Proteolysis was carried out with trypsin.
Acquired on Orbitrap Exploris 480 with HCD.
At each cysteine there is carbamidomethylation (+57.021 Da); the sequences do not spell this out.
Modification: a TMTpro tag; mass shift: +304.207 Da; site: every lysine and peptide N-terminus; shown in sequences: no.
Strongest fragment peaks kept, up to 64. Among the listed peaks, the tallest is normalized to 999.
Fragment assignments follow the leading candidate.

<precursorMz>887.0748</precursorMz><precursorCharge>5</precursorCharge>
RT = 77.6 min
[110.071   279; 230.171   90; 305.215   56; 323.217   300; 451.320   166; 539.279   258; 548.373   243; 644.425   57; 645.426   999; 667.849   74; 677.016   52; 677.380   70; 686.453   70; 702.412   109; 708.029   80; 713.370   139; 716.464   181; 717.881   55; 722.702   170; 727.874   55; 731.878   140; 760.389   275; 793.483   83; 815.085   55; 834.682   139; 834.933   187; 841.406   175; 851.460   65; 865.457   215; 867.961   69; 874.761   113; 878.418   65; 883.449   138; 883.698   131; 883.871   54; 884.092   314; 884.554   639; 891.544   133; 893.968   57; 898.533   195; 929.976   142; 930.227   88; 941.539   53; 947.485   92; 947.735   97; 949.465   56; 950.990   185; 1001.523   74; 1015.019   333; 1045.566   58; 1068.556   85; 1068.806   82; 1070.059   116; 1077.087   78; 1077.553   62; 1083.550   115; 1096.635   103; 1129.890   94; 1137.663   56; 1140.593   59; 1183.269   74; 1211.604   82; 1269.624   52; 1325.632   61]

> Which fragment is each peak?
451.32 y1, 548.37 y2, 645.43 y3, 323.22 y3^2, 716.46 y4, 884.55 y6, 1096.64 y8, 793.48 y10^2, 891.54 y12^2, 1077.09 y14^2, 677.38 b4, 1077.55 b7, 539.28 b7^2, 667.85 b10^2, 731.88 b11^2, 760.39 b12^2, 865.46 b14^2, 893.97 b15^2, 950.99 b16^2, 1015.02 b17^2, 1083.55 b18^2, 722.70 b18^3, 841.41 b20^3, 1325.63 b21^2, 884.09 b21^3, 949.47 b23^3, 1183.27 b27^3, 686.45 int(PVGK), 702.41 int(GKPD), 898.53 int(PVGKPD), 110.07 imm. H, 305.22 intact tag

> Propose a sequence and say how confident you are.
GSIDREDGSLQGPIGNQHIY[Phospho]QPVGKPDPAAPPK
P(correct): 0.99